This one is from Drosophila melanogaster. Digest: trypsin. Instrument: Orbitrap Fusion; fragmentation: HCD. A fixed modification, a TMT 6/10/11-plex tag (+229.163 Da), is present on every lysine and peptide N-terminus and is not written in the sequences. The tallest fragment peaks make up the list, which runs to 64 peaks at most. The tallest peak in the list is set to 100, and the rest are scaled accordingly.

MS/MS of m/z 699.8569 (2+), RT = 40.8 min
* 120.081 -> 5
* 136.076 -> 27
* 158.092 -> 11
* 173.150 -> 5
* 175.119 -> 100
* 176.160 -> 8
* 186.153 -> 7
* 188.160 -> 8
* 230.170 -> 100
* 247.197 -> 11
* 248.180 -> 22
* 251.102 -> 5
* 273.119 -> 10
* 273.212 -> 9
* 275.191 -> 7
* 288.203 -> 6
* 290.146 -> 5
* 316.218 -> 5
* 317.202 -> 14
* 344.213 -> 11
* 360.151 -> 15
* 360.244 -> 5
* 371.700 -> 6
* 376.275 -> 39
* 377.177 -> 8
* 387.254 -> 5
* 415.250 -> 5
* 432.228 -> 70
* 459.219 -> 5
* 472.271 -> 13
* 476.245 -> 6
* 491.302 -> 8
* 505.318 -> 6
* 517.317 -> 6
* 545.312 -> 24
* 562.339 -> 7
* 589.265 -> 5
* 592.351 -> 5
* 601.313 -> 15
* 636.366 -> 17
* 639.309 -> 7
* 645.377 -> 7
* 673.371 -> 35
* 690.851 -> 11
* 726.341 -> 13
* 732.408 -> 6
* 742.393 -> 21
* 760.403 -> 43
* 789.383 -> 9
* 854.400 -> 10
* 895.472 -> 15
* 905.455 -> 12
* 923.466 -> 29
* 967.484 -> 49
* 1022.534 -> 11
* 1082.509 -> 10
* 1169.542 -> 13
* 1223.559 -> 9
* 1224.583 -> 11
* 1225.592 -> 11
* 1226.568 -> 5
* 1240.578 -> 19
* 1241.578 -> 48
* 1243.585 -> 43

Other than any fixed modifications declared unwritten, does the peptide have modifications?
No, none to report.

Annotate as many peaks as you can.
175.119 -> y1 +R; 290.146 -> y2 +D; 377.177 -> y3 +S; 476.245 -> y4 +V; 639.309 -> y5 +Y; 726.341 -> y6 +S; 854.400 -> y7 +Q; 967.484 -> y8 +L; 1082.509 -> y9 +D; 317.202 -> b1 +S; 432.228 -> b2 +D; 545.312 -> b3 +L; 673.371 -> b4 +Q; 760.403 -> b5 +S; 923.466 -> b6 +Y; 1022.534 -> b7 +V; 1224.583 -> b9 +SD; 158.092 -> y1-NH3; 273.119 -> y2-NH3; 360.151 -> y3-NH3; 459.219 -> y4-NH3; 742.393 -> b5-H2O; 905.455 -> b6-H2O; 517.317 -> a3; 645.377 -> a4; 732.408 -> a5; 895.472 -> a6; 690.851 -> parent-H2O^2; 251.102 -> SY internal; 136.076 -> Imm-Y; 230.170 -> intact tag; 1225.592 -> b9+i

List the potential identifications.
SDLQSYVSDR, 99%

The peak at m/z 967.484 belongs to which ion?
m/z 967.484 corresponds to y8, i.e. the last 8 residues (LQSYVSDR), charge 1+.

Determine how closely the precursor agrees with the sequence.
Calc. m/z 699.8568, error +0.2 ppm.